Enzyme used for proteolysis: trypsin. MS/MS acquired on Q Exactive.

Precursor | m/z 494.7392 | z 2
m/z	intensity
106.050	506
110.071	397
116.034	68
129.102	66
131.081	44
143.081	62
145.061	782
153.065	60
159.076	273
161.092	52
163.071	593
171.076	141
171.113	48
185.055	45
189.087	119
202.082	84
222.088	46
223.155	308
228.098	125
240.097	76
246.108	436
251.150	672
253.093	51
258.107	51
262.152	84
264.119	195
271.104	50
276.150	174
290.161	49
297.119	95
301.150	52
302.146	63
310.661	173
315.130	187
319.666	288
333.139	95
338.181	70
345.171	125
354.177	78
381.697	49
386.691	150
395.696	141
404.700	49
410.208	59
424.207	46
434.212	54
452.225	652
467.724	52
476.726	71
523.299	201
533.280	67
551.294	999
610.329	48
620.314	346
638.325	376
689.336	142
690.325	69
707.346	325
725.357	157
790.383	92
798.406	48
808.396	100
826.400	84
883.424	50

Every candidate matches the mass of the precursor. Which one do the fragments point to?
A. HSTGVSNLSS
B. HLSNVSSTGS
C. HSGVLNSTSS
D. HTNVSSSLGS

Answer: B
The number of matched b and y ions is 2 for A, 13 for B, 3 for C and 6 for D.

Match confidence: confident
Labelled peaks: 106.05 is y1 | 110.07 is immonium H | 131.08 is int. TG-CO | 145.06 is y2-H2O | 159.08 is int. TG | 161.09 is int. ST-CO | 163.07 is y2 | 171.08 is int. ST-H2O | 189.09 is int. ST | 202.08 is int. SN | 223.16 is a2 | 246.11 is y3-H2O | 251.15 is b2 | 264.12 is y3 | 276.15 is b5++ | 301.15 is int. SNV | 310.66 is b6-H2O++ | 319.67 is b6++ | 333.14 is y4-H2O | 338.18 is b3 | 354.18 is b7-H2O++ | 404.70 is b8-H2O++ | 434.21 is b4-H2O | 452.23 is b4 | 523.30 is a5 | 533.28 is b5-H2O | 551.29 is b5 | 610.33 is a6 | 620.31 is b6-H2O | 638.33 is b6 | 707.35 is b7-H2O | 725.36 is b7 | 798.41 is a8 | 808.40 is b8-H2O | 826.40 is b8 | 883.42 is b9